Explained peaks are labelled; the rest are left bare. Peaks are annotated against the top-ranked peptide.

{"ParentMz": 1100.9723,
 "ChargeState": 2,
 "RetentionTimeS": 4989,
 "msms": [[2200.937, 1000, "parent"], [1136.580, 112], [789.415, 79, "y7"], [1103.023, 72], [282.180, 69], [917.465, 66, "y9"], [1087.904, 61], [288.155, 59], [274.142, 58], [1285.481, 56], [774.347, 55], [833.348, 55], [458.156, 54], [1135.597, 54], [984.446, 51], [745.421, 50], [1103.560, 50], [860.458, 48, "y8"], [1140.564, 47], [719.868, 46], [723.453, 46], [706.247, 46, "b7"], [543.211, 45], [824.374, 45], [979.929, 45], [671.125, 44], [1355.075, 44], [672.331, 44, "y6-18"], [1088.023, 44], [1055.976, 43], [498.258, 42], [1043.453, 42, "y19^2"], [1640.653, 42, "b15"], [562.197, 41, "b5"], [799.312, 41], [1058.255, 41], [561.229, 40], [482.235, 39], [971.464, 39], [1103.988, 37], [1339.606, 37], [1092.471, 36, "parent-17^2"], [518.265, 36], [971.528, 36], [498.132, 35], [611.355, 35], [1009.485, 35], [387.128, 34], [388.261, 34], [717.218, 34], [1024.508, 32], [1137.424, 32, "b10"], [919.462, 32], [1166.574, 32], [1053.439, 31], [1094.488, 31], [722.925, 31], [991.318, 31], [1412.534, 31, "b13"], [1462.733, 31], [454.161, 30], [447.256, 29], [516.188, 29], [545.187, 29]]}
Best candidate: DQGSC[+71.0371]GSC[+71.0371]WAFGAVEAISDR
How sure: 90%
Modified residues: propionamide on C5 and propionamide on C8 | Theoretical neutral mass: 2199.9314 Da | Error: -0.6 ppm | Intensity explained: 40% | Bond coverage: 8 of 19 | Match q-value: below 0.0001 | From protein: Cathepsin B (CTSB, P07858) | Position in protein: 101-120 | Neutral mass: 2199.930 Da | Order not fixed by the main ion series: Q2-C5, G6-S7, C8-A10, V14-E15, A16-R20

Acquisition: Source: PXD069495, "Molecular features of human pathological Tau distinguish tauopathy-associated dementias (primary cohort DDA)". Taxonomy: Homo sapiens. Sample conditions: material: cerebral cortex; clinical group: chronic traumatic encephalopathy; extract: sarkosyl-insoluble fraction. Enzymatic digestion was performed using trypsin. What were the spectra measured on? timsTOF Pro.